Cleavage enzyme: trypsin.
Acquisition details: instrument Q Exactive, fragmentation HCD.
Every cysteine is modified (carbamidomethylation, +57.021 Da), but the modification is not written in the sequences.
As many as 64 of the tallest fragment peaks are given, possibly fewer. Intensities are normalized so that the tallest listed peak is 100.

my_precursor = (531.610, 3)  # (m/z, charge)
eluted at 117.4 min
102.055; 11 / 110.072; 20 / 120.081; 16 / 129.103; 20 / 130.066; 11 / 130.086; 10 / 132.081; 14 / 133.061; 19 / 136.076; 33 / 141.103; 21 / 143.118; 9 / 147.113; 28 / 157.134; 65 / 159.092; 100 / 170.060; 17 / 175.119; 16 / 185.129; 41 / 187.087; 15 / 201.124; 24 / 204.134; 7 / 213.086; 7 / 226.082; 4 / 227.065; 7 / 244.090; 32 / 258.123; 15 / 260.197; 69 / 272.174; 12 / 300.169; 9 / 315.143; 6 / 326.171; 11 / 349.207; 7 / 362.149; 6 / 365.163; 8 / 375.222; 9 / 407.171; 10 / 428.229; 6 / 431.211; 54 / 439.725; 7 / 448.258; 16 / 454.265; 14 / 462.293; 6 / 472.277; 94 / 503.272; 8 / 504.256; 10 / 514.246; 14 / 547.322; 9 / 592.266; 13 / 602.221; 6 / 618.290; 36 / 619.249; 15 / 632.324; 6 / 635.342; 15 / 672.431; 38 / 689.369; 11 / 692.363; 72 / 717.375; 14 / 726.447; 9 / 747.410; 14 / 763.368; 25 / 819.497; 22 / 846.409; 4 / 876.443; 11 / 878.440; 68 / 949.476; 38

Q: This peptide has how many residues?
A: Its length is 14 residues.

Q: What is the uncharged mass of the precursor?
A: Evaluating 3 × (m/z − 1.00728) gives 1591.808 Da.

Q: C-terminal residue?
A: Residue: lysine (K).

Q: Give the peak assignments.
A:
m/z 147.113: y1+
m/z 260.197: y2+
m/z 448.258: y4+
m/z 547.322: y5+
m/z 747.410: y7+
m/z 876.443: y8+
m/z 504.256: b4+
m/z 618.290: b5+
m/z 717.375: b6+
m/z 846.409: b7+
m/z 129.103: y1-H2O+
m/z 130.086: y1-NH3+
m/z 689.369: a6+
m/z 102.055: immonium E
m/z 136.076: immonium Y

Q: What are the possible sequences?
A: RPSYNVEEAVGMLK [confident]

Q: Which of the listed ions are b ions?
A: b4, b5, b6 and b7.

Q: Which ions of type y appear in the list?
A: y1, y2, y4, y5, y7 and y8.

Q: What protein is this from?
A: Mitochondrial ribosomal protein L1 (MRPL1, A0A8V0XS57, Gallus gallus), residues 271 to 284.